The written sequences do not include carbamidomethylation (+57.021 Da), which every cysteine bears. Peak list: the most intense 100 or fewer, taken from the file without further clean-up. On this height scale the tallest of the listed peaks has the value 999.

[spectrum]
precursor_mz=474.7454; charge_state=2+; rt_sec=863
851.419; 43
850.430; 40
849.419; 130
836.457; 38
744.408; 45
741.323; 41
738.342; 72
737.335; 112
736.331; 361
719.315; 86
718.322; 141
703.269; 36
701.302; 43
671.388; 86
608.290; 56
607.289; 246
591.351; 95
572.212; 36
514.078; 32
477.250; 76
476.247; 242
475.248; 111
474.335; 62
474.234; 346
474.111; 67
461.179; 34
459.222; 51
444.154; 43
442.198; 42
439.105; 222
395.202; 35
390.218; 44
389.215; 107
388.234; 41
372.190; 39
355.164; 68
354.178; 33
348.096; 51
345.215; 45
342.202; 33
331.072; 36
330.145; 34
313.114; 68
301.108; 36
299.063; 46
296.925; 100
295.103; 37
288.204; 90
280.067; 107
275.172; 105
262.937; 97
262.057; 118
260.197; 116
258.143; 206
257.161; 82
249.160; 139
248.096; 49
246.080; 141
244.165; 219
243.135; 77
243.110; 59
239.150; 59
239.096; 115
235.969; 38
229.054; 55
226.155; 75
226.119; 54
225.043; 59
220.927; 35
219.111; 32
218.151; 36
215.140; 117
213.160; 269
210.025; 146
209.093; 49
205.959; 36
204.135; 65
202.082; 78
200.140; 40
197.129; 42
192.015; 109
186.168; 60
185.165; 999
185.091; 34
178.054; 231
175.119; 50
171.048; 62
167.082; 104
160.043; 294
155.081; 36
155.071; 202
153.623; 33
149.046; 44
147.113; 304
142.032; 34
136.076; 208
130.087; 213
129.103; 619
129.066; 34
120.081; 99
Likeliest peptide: VLEMSNQK - confident, 99%
Mods: none
Formula: C39H69N11O14S
Calculated mass: 947.4746 Da
Error: +1.7 ppm
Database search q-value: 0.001
Ions assigned: y1-H2O (129.103) | y1-NH3 (130.087) | y1 (147.113) | a2 (185.165) | a2 13C (186.168) | b2 (213.160) | y2-H2O (257.161) | y2-NH3 (258.143) | y2 (275.172) | b3 (342.202) | y3-NH3 (372.190) | y3 (389.215) | y3 13C (390.218) | y4-NH3 (459.222) | internal-MSNQ (461.179) | y5 (607.289) | y5 13C (608.290) | y6-H2O (718.322) | y6 (736.331) | y6 13C (737.335) | y6 13C2 (738.342) | y7 (849.419) | y7 13C (850.430)

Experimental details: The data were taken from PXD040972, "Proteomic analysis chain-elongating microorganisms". Conditions of this sample: organism: Clostridium kluyveri-dominated enrichment culture; material: cell pellet; medium: mineral medium. Digested with trypsin. Fragmentation was carried out by HCD, with Q Exactive as the instrument.